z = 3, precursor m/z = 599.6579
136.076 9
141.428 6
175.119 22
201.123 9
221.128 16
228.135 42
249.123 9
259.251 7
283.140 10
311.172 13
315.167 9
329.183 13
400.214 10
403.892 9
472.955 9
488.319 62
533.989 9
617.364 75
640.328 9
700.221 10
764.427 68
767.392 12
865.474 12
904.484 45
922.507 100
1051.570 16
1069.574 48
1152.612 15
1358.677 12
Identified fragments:
175.119  y1
488.319  y4
617.364  y5
764.427  y6
865.474  y7
922.507  y8
1069.574  y9
228.135  b2
315.167  b3
904.484  y8-H2O
1051.570  y9-H2O
1152.612  y10-H2O
201.123  int(SL)
221.128  int(TF-CO)
249.123  int(TF)
311.172  int(QSL-H2O)
329.183  int(QSL)
Call: VQSLQATFGTFESLLR
Est. probability: 0.99
Other possibilities: none found
PTMs: none
Calculated mass: 1795.9468 Da
Error: +2.8 ppm
Matched intensity: 84%
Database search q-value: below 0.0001
Protein match: Cytoskeleton-associated protein 4 (Ckap4, Q8BMK4)
Protein's organism: Mus musculus
Observed mass: 1795.952 Da
Order not fixed by the main ion series: V1-Q2, L4-T7, S13-L15

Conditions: Species sampled: Mus musculus. Sample conditions: strain: CT26; tumor type: colorectal cancer; extract: membrane-enriched fraction. The digesting enzyme was trypsin. Setup: Q Exactive, HCD.